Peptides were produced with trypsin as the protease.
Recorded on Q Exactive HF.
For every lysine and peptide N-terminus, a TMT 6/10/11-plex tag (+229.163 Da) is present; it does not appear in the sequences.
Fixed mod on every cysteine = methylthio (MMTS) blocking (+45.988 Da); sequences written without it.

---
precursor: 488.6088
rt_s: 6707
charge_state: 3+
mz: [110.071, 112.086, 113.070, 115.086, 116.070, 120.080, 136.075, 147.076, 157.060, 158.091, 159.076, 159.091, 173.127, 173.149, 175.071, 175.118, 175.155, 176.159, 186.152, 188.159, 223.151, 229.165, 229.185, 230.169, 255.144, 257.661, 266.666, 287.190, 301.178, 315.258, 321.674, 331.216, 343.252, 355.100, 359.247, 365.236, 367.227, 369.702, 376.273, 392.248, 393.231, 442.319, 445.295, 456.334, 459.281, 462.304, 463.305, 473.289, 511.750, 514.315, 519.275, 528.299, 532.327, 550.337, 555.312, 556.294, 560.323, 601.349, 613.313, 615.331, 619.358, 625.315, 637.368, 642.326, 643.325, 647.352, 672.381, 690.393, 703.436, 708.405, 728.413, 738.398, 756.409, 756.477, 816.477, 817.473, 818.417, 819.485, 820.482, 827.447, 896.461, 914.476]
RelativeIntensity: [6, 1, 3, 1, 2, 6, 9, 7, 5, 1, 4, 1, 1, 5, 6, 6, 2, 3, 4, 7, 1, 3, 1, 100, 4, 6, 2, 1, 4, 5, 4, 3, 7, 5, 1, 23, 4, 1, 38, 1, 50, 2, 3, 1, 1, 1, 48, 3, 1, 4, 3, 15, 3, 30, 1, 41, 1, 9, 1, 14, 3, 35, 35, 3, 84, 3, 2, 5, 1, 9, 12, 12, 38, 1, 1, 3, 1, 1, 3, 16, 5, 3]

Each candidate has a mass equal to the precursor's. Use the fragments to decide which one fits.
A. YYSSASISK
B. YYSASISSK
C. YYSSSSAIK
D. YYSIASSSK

YYSIASSSK, option D.

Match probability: 99%
What each peak is: 136.075 = imm. Y | 147.076 = int. SS-CO | 157.060 = int. SS-H2O | 159.076 = int. AS | 175.071 = int. SS | 223.151 = y2-H2O^2+ | 230.169 = tag ion | 266.666 = y3-H2O^2+ | 359.247 = y1-NH3 | 365.236 = a1 | 376.273 = y1 | 393.231 = b1 | 445.295 = y2-H2O | 463.305 = y2 | 528.299 = a2 | 532.327 = y3-H2O | 550.337 = y3 | 556.294 = b2 | 615.331 = a3 | 619.358 = y4-H2O | 625.315 = b3-H2O | 637.368 = y4 | 643.325 = b3 | 690.393 = y5-H2O | 708.405 = y5 | 728.413 = a4 | 738.398 = b4-H2O | 756.409 = b4 | 827.447 = b5 | 896.461 = b6-H2O | 914.476 = b6